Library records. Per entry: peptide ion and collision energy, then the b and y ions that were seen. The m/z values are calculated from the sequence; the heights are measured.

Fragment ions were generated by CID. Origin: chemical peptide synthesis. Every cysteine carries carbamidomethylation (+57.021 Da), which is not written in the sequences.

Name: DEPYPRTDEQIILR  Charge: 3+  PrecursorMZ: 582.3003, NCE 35
1. 245.077 <909> = b2
2. 401.287 <202> = y3
3. 505.193 <101> = b4
4. 514.371 <202> = y4
5. 552.236 <101> = b9++
6. 616.265 <101> = b10++
7. 620.854 <808> = y10++
8. 672.807 <202> = b11++
9. 702.386 <303> = y11++
10. 750.912 <10000> = y12++

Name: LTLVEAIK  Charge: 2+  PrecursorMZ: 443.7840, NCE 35
1. 147.113 <300> = y1
2. 215.139 <3401> = b2
3. 260.197 <200> = y2
4. 328.223 <100> = b3
5. 331.234 <300> = y3
6. 336.718 <500> = y6++
7. 387.242 <200> = y7++
8. 427.292 <400> = b4
9. 460.277 <800> = y4
10. 556.334 <100> = b5
11. 559.345 <2400> = y5
12. 627.371 <200> = b6
13. 672.429 <10000> = y6
14. 740.455 <300> = b7
15. 773.477 <1100> = y7

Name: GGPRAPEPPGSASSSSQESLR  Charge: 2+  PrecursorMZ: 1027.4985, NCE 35
1. 368.204 <600> = b4
2. 375.235 <400> = y3
3. 439.241 <400> = b5
4. 536.294 <200> = b6
5. 646.807 <200> = y13++
6. 665.337 <7900> = b7
7. 695.334 <1000> = y14++
8. 719.368 <200> = y6
9. 762.389 <100> = b8
10. 806.400 <200> = y7
11. 859.442 <100> = b9
12. 893.432 <200> = y8
13. 916.464 <200> = b10
14. 940.443 <300> = b20++
15. 970.477 <400> = y19++
16. 980.464 <400> = y9
17. 998.988 <200> = y20++
18. 1003.496 <600> = b11
19. 1051.501 <200> = y10
20. 1074.533 <200> = b12
21. 1138.533 <200> = y11
22. 1161.565 <100> = b13
23. 1195.555 <900> = y12
24. 1292.608 <300> = y13
25. 1335.629 <100> = b15
26. 1389.661 <10000> = y14
27. 1422.661 <100> = b16
28. 1518.703 <100> = y15
29. 1550.719 <100> = b17
30. 1615.756 <1100> = y16
31. 1679.762 <600> = b18
32. 1686.793 <400> = y17
33. 1879.878 <300> = b20

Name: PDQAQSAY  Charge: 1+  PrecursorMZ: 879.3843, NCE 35
1. 340.150 <500> = y3
2. 341.146 <5601> = b3
3. 412.183 <2700> = b4
4. 468.209 <1300> = y4
5. 539.246 <800> = y5
6. 540.241 <8701> = b5
7. 627.273 <3899> = b6
8. 667.305 <1000> = y6
9. 698.310 <10000> = b7
10. 782.332 <100> = y7

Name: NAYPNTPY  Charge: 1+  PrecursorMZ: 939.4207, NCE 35
1. 279.134 <400> = y2
2. 349.151 <200> = b3
3. 380.182 <500> = y3
4. 591.277 <10000> = y5
5. 661.294 <4399> = b6
6. 754.341 <3401> = y6
7. 825.378 <200> = y7